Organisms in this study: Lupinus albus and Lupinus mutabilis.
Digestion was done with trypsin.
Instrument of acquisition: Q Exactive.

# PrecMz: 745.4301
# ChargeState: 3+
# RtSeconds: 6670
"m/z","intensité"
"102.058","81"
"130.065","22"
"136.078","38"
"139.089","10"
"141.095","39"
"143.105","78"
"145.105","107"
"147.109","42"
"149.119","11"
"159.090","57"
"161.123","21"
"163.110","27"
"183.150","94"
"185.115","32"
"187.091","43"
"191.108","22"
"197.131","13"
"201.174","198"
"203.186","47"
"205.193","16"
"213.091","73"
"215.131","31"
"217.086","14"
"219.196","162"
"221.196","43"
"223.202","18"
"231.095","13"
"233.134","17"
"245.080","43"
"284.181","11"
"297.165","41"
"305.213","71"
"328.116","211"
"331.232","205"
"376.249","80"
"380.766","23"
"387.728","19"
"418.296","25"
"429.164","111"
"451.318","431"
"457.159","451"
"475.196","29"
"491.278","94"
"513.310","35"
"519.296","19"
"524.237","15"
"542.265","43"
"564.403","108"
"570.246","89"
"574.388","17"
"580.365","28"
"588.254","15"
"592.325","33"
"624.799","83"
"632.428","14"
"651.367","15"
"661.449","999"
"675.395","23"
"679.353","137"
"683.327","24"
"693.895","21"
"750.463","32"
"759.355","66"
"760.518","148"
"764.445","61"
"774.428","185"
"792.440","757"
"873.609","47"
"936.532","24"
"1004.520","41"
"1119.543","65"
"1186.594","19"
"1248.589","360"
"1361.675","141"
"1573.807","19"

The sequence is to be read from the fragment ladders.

The precursor appears at m/z 745.4301 with charge 3+; its neutral mass is 2233.268 Da.

y ions: C-terminus first, starting mass water plus a proton (19.018):
y1 451.318: +432.300 = K(+304.21)
y2 564.403: +113.085 = L/I
y3 661.449: +97.046 = P
y4 760.518: +99.069 = V
y5 873.609: +113.091 = L/I
How far from the last y ion to MH+? 1360.67 = an unresolved gap

Reading the b ions from the N-terminus, with a proton (1.007) as the start:
b1 376.249: +375.242 = A with the terminal +304.21
b2 491.278: +115.029 = D
b3 592.325: +101.047 = T
b4 679.353: +87.028 = S
b5 792.440: +113.087 = L/I
b7 1004.520: +212.080 = maybe D + P; order not shown
b8 1119.543: +115.023 = D
b9 1248.589: +129.046 = E
b10 1361.675: +113.086 = L/I

Partial sequence: [iTRAQ8plex]-ADTSL[212.080]DELLVPLK[iTRAQ8plex]. I and L are not distinguished.

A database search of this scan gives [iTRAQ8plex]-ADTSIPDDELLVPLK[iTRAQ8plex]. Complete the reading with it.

The gap of 212.080 is PD, calculated 212.080.
The whole peptide comes to 2233.267 Da, against 2233.268 measured.

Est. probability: 99%
Peak annotations: {"451.318": "y1", "564.403": "y2", "661.449": "y3", "331.232": "y3²⁺", "760.518": "y4", "380.766": "y4²⁺", "873.609": "y5", "376.249": "b1", "491.278": "b2", "592.325": "b3", "679.353": "b4", "792.440": "b5", "1004.520": "b7", "1119.543": "b8", "1248.589": "b9", "1361.675": "b10", "774.428": "b5-H2O", "764.445": "a5", "328.116": "int PDD", "457.159": "int PDDE", "683.327": "int PDDELL", "305.213": "tag ion"}